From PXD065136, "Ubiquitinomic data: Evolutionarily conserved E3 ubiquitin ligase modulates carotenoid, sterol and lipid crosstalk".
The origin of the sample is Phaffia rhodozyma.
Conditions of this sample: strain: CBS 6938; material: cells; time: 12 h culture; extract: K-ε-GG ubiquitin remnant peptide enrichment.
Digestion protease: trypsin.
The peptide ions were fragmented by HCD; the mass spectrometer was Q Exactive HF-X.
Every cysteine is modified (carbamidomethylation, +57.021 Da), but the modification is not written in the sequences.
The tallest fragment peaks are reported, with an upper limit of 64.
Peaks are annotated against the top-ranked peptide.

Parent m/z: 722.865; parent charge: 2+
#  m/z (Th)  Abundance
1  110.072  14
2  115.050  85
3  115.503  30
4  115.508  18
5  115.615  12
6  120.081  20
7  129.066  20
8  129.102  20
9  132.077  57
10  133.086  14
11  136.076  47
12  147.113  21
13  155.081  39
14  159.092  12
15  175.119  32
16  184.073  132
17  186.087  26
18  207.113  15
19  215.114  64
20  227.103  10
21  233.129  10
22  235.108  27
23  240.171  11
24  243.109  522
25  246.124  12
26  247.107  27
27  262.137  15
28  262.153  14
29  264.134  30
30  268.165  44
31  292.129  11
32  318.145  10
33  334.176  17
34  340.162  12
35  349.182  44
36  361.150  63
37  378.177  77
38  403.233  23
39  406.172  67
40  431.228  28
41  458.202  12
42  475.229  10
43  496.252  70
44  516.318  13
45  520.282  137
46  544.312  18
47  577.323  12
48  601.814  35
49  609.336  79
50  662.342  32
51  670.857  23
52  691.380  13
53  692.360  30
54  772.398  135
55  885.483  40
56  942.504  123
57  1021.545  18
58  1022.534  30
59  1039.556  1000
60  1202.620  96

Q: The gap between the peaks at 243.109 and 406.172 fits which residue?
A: The step is 163.063; tyrosine (Y) has residue mass 163.063 and matches it.

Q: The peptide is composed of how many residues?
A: Its length is 13 residues.

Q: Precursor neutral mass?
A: 1443.715 Da [(m/z − 1.00728) × 2].

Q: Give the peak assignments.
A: b2 at 115.050, imm. F at 120.081, imm. Y at 136.076, internal PG at 155.081, y1 at 175.119, internal GQ at 186.087, internal FS-CO at 207.113, a3 at 215.114, internal FS at 235.108, b3 at 243.109, y2 at 262.153, internal QY-CO at 264.134, internal PGL at 268.165, internal QY at 292.129, internal YPG at 318.145, internal GLY at 334.176, y3 at 349.182, a4 at 378.177, b4 at 406.172, internal YPGL at 431.228, y4 at 496.252, y9 2+ at 520.282, internal PGLYL at 544.312, y10 2+ at 601.814, y5 at 609.336, internal PGLYLF at 691.380, y6 at 772.398, y7 at 885.483, y8 at 942.504, y9-H2O at 1021.545, y9-NH3 at 1022.534, y9 at 1039.556, y10 at 1202.620

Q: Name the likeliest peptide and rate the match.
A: GGQYPGLYLFSSR (prob. 0.99)

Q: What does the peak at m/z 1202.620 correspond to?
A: Ion: y10. m/z: 1202.620. Corresponds to the last 10 residues (YPGLYLFSSR), charge 1+.

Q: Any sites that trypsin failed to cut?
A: No.

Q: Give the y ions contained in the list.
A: y1, y2, y3, y4, y5, y6, y7, y8, y9 and y10.

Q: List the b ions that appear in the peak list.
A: b2, b3 and b4.